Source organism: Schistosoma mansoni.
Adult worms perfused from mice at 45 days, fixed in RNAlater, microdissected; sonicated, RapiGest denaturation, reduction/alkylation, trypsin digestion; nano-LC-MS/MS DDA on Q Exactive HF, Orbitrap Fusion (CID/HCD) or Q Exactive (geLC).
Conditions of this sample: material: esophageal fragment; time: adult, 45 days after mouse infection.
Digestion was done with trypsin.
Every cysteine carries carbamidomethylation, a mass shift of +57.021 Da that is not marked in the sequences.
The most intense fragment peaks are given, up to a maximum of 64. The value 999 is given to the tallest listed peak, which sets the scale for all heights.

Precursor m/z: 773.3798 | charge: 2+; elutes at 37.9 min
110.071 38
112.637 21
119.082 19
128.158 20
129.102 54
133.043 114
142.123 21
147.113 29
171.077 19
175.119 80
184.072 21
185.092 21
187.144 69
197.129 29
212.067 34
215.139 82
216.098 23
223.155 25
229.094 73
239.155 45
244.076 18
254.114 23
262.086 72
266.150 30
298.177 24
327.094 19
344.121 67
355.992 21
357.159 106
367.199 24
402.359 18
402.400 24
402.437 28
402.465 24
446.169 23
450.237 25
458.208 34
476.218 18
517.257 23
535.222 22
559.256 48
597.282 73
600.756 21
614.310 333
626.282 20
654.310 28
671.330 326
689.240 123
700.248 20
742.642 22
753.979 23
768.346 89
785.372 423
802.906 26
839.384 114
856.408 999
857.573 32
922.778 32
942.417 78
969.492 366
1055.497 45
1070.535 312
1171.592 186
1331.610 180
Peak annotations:
133.043: immonium C(cam)
175.119: y1
187.144: a2
197.129: b2-H2O
215.139: b2
244.076: internal TC-H2O
262.086: internal TC
357.159: b3-H2O
458.208: b4-H2O
476.218: b4
517.257: y4
559.256: b5-H2O
597.282: y5-NH3
614.310: y5
654.310: y6-NH3
671.330: y6
768.346: y7-NH3
785.372: y7
839.384: y8-NH3
856.408: y8
969.492: y9
1070.535: y10
1171.592: y11
1331.610: y12
Proposed peptide: LTCTTIANGPPNMR 0.99
PTMs: only the fixed ones; Calculated mass: 1544.7439 Da; Share of listed intensity explained: 76%; Bond coverage: 10 of 13; Organism: Schistosoma mansoni; Observed mass: 1544.745 Da